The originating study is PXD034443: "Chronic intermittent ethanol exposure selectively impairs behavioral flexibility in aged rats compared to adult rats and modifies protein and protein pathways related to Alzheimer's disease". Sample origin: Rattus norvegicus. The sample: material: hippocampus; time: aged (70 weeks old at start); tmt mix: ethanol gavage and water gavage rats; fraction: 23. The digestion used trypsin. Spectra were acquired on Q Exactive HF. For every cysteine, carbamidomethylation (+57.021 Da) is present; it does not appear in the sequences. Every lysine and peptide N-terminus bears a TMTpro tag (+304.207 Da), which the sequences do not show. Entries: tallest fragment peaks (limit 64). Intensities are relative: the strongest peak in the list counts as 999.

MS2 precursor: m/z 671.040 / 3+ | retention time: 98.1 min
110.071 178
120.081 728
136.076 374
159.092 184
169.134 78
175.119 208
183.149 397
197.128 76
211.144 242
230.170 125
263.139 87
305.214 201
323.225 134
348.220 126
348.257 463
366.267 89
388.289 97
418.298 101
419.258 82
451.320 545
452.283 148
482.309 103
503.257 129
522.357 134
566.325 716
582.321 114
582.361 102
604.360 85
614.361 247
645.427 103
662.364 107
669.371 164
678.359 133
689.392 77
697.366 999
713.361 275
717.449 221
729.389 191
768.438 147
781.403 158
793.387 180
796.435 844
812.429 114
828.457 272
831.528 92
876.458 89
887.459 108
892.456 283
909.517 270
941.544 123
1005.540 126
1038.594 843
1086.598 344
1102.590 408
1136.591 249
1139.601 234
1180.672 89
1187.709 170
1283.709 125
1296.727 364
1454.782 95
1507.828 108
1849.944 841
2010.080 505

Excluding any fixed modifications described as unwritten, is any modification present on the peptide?
Yes - oxidation on M11.

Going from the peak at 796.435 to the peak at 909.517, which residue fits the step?
The residue mass of leucine or isoleucine (L/I) is 113.084, which matches the gap of 113.082.

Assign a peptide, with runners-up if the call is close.
FNMVIPLVDGM(ox)IVSR (very high)

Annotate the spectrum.
175.119: y1 | 678.359: y6 | 793.387: y7 | 892.456: y8 | 1005.540: y9 | 1102.590: y10 | 452.283: b1 | 566.325: b2 | 697.366: b3 | 796.435: b4 | 909.517: b5 | 614.361: y6-CH4SO | 729.389: y7-CH4SO | 828.457: y8-CH4SO | 941.544: y9-CH4SO | 1038.594: y10-CH4SO | 1296.727: y12-H2O | 669.371: a3 | 768.438: a4 | 120.081: Imm-F | 305.214: whole tag